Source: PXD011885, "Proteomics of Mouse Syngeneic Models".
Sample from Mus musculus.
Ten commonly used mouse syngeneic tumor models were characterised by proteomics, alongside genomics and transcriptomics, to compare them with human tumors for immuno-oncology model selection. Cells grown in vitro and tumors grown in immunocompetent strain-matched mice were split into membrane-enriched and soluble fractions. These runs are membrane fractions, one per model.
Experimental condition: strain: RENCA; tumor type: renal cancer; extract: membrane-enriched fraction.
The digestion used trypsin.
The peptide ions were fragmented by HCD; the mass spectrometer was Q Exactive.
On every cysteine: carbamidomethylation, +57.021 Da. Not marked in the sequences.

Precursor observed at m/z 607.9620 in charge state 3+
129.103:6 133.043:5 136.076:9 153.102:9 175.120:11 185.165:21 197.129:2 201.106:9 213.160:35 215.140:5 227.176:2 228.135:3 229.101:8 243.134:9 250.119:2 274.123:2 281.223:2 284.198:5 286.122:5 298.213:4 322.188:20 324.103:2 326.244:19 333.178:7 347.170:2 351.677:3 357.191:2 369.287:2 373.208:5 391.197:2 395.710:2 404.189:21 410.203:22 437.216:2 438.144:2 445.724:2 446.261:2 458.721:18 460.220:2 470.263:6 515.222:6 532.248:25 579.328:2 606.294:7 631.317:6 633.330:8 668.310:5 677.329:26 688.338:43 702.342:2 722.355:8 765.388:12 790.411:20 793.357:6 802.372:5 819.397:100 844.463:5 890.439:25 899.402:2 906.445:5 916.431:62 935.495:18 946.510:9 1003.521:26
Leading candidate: LELNYCIPMGVQGGDR [99%]
Elemental formula: C77H124N22O25S2
Calculated monoisotopic mass: 1820.8549 Da
Precursor error: +5.1 ppm
Explained intensity: 35%
Cleavages seen: 11 of 15
Organism: Mus musculus
Marked peaks:
175.120,y1
347.170,y3
404.189,y4
532.248,y5
631.317,y6
688.338,y7
916.431,y9
458.721,y9(2+)
243.134,b2
470.263,b4
633.330,b5
793.357,b6
906.445,b7
515.222,y5-17
899.402,y9-17
215.140,a2
286.122,int PMG
391.197,int LNY
438.144,int NYC
133.043,immonium C(cam)
136.076,immonium Y
Likely interfering peptide: VSHALAEGLGVIACIGEK (3+, m/z 608.66): y3 333.178, y4 446.261, b6 579.328, y5 606.294, y6 677.329, b8 765.388, y7 790.411, b10 935.495, y9 946.510